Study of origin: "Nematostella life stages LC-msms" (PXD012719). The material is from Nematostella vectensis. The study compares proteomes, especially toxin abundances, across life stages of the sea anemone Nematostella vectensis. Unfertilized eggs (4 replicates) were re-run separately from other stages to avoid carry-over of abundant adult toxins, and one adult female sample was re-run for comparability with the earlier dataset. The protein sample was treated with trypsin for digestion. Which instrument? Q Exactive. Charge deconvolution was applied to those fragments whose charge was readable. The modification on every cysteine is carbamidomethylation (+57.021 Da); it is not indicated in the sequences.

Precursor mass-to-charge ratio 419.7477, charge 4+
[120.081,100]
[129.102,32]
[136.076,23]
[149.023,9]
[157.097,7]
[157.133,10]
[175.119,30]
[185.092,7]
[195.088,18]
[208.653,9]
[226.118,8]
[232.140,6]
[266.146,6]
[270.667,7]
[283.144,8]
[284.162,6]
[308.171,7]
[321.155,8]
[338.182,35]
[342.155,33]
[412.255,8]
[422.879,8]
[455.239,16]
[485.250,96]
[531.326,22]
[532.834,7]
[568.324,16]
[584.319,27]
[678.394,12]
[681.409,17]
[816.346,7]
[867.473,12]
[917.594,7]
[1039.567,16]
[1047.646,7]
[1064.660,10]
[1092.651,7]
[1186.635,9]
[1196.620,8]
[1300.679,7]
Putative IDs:
- FGHIILKPSVVFYR (confidence 99%)
Modified residues: none; Error: +0.4 ppm; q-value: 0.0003; Source protein: bis(5'-adenosyl)-triphosphatase (NEMVEDRAFT_v1g175004, A7SWA8); Residues: 10-23; Stretches of unproven order: F1-H3, P8-V10
Explained peaks:
175.119	y1
338.182	y2
485.250	y3
584.319	y4
867.473	y7
342.155	b3
455.239	b4
568.324	b5
681.409	b6
1092.651	b10
321.155	y2-NH3
1064.660	a10
157.097	int. PS-CO
185.092	int. PS
195.088	int. GH
284.162	int. PSV
308.171	int. GHI
412.255	int. KPSV
120.081	immonium F
136.076	immonium Y